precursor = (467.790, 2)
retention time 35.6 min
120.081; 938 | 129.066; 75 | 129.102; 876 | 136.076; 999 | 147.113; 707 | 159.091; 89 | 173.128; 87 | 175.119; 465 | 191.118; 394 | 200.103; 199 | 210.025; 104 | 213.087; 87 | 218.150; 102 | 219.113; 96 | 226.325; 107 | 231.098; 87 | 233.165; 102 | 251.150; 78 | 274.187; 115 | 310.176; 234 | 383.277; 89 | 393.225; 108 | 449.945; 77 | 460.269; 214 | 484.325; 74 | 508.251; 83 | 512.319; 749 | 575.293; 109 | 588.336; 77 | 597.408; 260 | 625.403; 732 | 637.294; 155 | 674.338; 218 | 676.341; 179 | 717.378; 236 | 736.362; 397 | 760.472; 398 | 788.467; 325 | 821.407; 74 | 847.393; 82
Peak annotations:
147.113,y1 +K
310.176,y2 +Y
383.277,b3 +RII
512.319,b4 +E
625.403,b5 +L
788.467,b6 +Y
129.102,y1-H2O
484.325,a4
597.408,a5
760.472,a6
136.076,Imm-Y
Peptide call: RIIELYK
Estimated confidence: fairly confident, 90%
Theoretical neutral mass: 933.5648 Da; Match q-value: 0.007; From protein: Transaldolase (Taldo1, Q9EQS0); Taxon: Rattus norvegicus; Observed mass: 933.565 Da; Order taken from the database: R1-I3

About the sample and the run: Sample species: Rattus norvegicus. Sample details: strain: Brown Norway; material: visual cortex. Proteolysis: trypsin. Which instrument? Orbitrap Exploris 480.